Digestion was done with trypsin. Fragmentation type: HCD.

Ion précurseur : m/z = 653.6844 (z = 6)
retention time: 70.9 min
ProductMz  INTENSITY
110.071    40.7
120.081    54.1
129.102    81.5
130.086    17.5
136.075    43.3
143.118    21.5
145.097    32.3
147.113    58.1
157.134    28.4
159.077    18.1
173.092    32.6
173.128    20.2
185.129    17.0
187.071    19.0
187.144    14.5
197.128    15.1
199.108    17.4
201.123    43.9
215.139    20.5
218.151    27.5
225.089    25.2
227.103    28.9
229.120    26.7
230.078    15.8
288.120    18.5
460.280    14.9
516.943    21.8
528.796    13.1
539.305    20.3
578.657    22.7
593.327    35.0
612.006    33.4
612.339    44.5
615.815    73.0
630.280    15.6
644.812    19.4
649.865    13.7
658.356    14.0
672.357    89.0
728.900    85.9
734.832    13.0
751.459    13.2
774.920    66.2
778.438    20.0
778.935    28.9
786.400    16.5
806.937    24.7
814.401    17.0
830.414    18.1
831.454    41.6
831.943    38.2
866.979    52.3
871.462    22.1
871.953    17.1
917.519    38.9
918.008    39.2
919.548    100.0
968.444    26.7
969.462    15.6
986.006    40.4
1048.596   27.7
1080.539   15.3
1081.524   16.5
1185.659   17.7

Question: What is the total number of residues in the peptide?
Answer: It contains 35 residues.

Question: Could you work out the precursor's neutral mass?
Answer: 3916.063 Da = 6 × (m/z − 1.00728).

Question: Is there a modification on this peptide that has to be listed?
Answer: None.

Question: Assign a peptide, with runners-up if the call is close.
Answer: TGELPHLRNPDILVGENDLTALSYLHEPAVLHNLR
Estimated confidence: 0.99

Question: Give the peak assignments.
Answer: H immonium (110.071) | Y immonium (136.075) | TA-CO internal (145.097) | AL-CO internal (157.134) | b2 (159.077) | TA internal (173.092) | LS-CO internal (173.128) | AL internal (185.129) | GE internal (187.071) | LT-CO internal (187.144) | LT-H2O internal (197.128) | EP-CO internal (199.108) | LS internal (201.123) | LT internal (215.139) | EP internal (227.103) | DI internal (229.120) | ND internal (230.078) | b3 (288.120) | y8^2 (460.280) | y13^3 (516.943) | y4 (539.305) | y10^2 (593.327) | y16^3 (612.006) | y16^3+i (612.339) | b11^2 (615.815) | y11^2 (649.865) | b12^2 (672.357) | b13^2 (728.900) | y6 (751.459) | y13^2 (774.920) | b14^2 (778.438) | b14^2+i (778.935) | b15^2 (806.937) | y14^2 (831.454) | y15^2 (866.979) | b16^2 (871.462) | y16^2 (917.519) | y8 (919.548) | b18^2 (986.006) | y9 (1048.596) | y10 (1185.659)